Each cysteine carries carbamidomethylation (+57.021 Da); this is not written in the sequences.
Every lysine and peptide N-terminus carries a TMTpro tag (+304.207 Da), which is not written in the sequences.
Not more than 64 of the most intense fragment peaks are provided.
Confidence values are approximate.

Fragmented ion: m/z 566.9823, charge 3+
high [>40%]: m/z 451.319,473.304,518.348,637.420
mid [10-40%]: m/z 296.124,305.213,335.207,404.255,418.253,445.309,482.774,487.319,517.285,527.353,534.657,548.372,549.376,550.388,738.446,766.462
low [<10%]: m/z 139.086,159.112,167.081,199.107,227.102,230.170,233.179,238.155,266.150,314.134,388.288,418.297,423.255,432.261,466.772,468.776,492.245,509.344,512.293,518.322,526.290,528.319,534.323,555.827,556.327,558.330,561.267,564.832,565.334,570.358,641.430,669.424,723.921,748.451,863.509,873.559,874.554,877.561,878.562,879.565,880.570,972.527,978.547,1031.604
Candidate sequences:
- PAPVS(+79.97)PESVK (99%)
Modifications: phosphorylation on S5; Formula: C61[13C]14H126N13[15N]4O24P; Theoretical neutral mass: 1697.9250 Da; Precursor mass error: +0.0 ppm; Explained intensity: 52%; Cleavages seen: 8 of 9; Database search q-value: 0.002; Neutral mass: 1697.925 Da; Order not shown by the fragments: P1-A2
Assigned peaks: y1 = 451.319; y2 = 550.388; y3 = 637.420; y4 = 766.462; y5 = 863.509; y5 2+ = 432.261; b2 = 473.304; b3 = 570.358; b4 = 669.424; y4-H2O = 748.451; y5-H2O 2+ = 423.255; y6-H3PO4 2+ = 466.772; y7-H3PO4 = 1031.604; y8-H3PO4 2+ = 564.832; b5-H3PO4 = 738.446; a2 = 445.309; a4 = 641.430; precursor-H3PO4 3+ = 534.323; int(PE-CO) = 199.107; int(PE) = 227.102; int(PES-H2O) = 296.124; int(PES) = 314.134; whole tag = 305.213; precursor-H3PO4 3+ isotope = 534.657; y8-H3PO4 2+ isotope = 565.334

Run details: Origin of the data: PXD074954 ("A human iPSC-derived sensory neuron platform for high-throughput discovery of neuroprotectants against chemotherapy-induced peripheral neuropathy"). Sample: Homo sapiens. Sample conditions: run type: fraction series; extract: Fe-NTA phosphopeptide enrichment; fraction: 18. Proteins were digested with trypsin. Fragmentation was carried out by HCD, with Orbitrap Ascend as the instrument.